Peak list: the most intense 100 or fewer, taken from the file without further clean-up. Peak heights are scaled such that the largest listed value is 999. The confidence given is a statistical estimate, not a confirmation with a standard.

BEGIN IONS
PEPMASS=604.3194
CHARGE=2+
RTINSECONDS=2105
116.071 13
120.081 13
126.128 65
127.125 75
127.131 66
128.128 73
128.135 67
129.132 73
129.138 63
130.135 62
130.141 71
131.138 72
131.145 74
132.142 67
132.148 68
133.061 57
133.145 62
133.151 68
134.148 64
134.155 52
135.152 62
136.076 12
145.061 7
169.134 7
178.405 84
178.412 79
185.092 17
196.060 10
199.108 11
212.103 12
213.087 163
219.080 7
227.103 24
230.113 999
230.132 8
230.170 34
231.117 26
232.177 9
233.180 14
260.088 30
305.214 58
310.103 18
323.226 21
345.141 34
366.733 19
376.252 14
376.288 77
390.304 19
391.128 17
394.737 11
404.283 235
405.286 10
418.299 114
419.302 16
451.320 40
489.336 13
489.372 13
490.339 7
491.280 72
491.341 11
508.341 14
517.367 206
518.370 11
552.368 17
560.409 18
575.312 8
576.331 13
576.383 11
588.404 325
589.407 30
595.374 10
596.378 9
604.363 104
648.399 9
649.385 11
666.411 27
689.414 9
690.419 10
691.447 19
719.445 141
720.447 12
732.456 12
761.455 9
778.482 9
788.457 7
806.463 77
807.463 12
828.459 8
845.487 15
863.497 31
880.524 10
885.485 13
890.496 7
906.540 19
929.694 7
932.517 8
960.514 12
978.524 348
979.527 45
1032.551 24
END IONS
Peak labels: y2 +PN = 230.113; y3 +D = 345.141; b1 +[TMTpro]-V = 404.283; b2 +L = 517.367; b3 +A = 588.404; b4 +M = 719.445; b6 +SG = 863.497; b7 +D = 978.524; y2-H2O = 212.103; y2-NH3 = 213.087; b6-H2O = 845.487; b7-H2O = 960.514; a1 = 376.288; a2 = 489.372; a3 = 560.409; a4 = 691.447; internal-SG = 145.061; internal-MS = 219.080; internal-SGD = 260.088; internal-MSGD = 391.128; intact tag = 305.214; reporter = 126.128; reporter = 127.125; reporter = 127.131; reporter = 128.128; reporter = 128.135; reporter = 129.132; reporter = 129.138; reporter = 130.135; reporter = 130.141; reporter = 131.138; reporter = 131.145; reporter = 132.142; reporter = 132.148; reporter = 133.145; reporter = 133.151; reporter = 134.148; reporter = 134.155; reporter = 135.152; y2 isotope = 231.117; b1 isotope = 405.286; b2 isotope = 518.370; b3 isotope = 589.407; b4 isotope = 720.447; b7 isotope = 979.527
Top hit: [TMTpro]-VLAMSGDPN
Assignment confidence: 0.99
Other possibilities: none
Elemental formula: C45[13C]7H87N11[15N]2O17S; Calculated monoisotopic mass: 1206.6239 Da; Explained intensity: 77%; Bond coverage: 6 of 8; Protein match: Serine/threonine-protein phosphatase 2A 65 kDa regulatory subunit A alpha isoform (PPP2R1A, P30153); Position in protein: 486-494; Precursor neutral mass: 1206.624 Da; Peptide ends: one end was not made by the enzyme; Residues the ladder does not order: S5-G6, P8-N9

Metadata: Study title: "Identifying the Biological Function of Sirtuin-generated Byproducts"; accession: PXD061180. The biological material was derived from Homo sapiens. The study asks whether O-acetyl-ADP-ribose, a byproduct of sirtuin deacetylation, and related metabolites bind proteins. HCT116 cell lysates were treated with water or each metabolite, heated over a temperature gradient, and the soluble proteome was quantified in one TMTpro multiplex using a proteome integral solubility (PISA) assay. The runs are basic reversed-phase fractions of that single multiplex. Recorded for this sample: strain: HCT116; material: cell lysate; extract: soluble fraction after 48-58 °C heat gradient; multiplexed treatments: water control, O-acetyl-ADP-ribose, ADP-ribose, nicotinamide, NAD, AMP (1 mM each). The peptides result from digestion with trypsin. MS2 spectra: HCD, acquired on Orbitrap Fusion Lumos.